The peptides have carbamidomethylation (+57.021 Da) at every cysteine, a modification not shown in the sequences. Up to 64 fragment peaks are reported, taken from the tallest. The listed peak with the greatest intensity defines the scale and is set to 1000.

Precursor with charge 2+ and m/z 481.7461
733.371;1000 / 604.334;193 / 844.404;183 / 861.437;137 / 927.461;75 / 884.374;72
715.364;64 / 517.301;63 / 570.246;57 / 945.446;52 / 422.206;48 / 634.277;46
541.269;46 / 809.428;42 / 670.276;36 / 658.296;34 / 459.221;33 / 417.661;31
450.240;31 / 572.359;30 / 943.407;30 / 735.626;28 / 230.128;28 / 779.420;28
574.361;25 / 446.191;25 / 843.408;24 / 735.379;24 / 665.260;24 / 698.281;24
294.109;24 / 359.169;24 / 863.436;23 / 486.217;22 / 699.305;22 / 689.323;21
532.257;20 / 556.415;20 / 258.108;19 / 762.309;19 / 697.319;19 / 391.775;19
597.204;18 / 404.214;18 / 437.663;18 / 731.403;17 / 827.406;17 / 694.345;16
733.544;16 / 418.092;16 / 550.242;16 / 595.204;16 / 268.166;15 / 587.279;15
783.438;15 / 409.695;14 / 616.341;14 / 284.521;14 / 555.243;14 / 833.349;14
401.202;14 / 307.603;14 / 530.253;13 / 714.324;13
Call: TQESLEAGK (near certain)
Modified residues: none; Molecular formula: C39H67N11O17; Calculated mass: 961.4716 Da; Mass error: +6.2 ppm; Bonds covered: 5 of 8; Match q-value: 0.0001; Observed mass: 961.478 Da
Peak assignments: [(404.214, "y4"), (517.301, "y5"), (604.334, "y6"), (733.371, "y7"), (861.437, "y8"), (446.191, "b4"), (715.364, "y7-H2O"), (844.404, "y8-NH3"), (541.269, "b5-H2O"), (258.108, "internal QE")]

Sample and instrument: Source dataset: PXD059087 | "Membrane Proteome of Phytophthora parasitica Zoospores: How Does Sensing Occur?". Sample: Phytophthora nicotianae. Sample conditions: material: zoospore flagella membrane fraction; time: zoospore stage; medium: V8 liquid medium, then 2% water agar for 7 days, zoospores released in water; extract: membrane-enriched (Mem-PER), SDS-PAGE gel band in-gel tryptic digest. Enzymatic digestion was performed using trypsin. The instrument in this experiment was timsTOF Pro.